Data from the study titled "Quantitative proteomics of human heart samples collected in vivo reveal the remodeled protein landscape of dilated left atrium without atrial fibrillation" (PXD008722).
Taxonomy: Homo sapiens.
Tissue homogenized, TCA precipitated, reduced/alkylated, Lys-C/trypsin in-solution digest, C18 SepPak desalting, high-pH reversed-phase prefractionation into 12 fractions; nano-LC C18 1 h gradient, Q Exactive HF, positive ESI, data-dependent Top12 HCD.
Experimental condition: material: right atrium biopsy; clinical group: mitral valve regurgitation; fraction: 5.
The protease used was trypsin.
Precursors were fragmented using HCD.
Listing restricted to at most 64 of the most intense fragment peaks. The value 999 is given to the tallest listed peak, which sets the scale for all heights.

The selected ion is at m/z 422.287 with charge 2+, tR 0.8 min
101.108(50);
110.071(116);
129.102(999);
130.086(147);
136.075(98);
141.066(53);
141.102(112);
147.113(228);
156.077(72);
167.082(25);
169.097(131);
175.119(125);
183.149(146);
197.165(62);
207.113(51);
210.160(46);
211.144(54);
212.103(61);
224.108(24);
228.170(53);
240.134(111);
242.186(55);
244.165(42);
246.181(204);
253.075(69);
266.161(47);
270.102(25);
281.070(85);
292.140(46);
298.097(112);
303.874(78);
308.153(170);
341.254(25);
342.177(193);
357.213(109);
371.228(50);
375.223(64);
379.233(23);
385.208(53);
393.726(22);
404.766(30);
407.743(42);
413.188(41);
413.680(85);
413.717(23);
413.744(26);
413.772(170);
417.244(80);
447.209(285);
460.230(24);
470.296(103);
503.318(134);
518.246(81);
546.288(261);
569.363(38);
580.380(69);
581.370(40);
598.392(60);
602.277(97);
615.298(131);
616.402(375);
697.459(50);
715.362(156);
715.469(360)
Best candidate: KVIKEVK (very strong, 99%)
Modifications: none | Molecular formula: C39H74N10O10 | Monoisotopic mass: 842.5589 Da | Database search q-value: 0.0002 | Source protein: DnaJ homolog subfamily A member 2 (DNAJA2, O60884) | Protein's organism: Homo sapiens | Measured neutral mass: 842.559 Da | Order not shown by the fragments: none
Fragment annotation: 147.11 = y1; 246.18 = y2; 375.22 = y3; 503.32 = y4; 616.40 = y5; 715.47 = y6; 228.17 = b2; 341.25 = b3; 598.39 = b5; 697.46 = b6; 129.10 = y1-H2O; 130.09 = y1-NH3; 357.21 = y3-H2O; 210.16 = b2-H2O; 211.14 = b2-NH3; 580.38 = b5-H2O; 581.37 = b5-NH3; 101.11 = a1; 413.77 = parent-NH3++; 371.23 = internal IKE; 470.30 = internal VIKE